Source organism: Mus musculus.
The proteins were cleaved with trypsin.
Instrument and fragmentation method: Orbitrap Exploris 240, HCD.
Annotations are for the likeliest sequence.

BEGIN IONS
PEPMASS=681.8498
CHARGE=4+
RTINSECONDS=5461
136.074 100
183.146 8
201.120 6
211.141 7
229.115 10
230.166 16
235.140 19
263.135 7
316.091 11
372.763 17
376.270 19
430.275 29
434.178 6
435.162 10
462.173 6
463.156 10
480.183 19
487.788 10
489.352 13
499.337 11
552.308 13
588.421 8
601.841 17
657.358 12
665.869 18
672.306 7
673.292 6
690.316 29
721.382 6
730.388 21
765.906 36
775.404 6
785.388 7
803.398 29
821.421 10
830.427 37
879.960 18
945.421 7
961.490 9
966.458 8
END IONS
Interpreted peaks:
y1 +K(tmt) 376.270
y2 +L 489.352
y3 +V 588.421
y4++ +R 372.763
y5++ +D 430.275
y6++ +D 487.788
y7++ +E 552.308
y8++ +V 601.841
y9++ +Q 665.869
y10++ +E 730.388
y11++ +A 765.906
y12++ +E 830.427
y13++ +V 879.960
y14++ +Y 961.490
b4 480.183
b6 +PL 690.316
b7 +I 803.398
b8 +Y 966.458
y9-NH3++ 657.358
y10-H2O++ 721.382
y12-H2O++ 821.421
b3-NH3 316.091
b4-H2O 462.173
b4-NH3 463.156
b6-H2O 672.306
b6-NH3 673.292
b7-H2O 785.388
a7 775.404
int. PL-CO 183.146
int. VE-CO 201.120
int. PL 211.141
int. VE 229.115
int. YV-CO 235.140
int. YV 263.135
Imm-Y 136.074
whole tag 230.166
Possible identities: {"QM(ox)GFPLIYVEAEQVEDDRVLK(tmt)": "near certain, 99%"}
Chemical formula: C119[13C]4H195N28[15N]O38S
Calculated mass: 2723.4043 Da
Error: -12.5 ppm
Matched intensity: 95%
Cleavages seen: 16 of 20
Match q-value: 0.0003
Protein's organism: Mus musculus
Precursor neutral mass: 2723.370 Da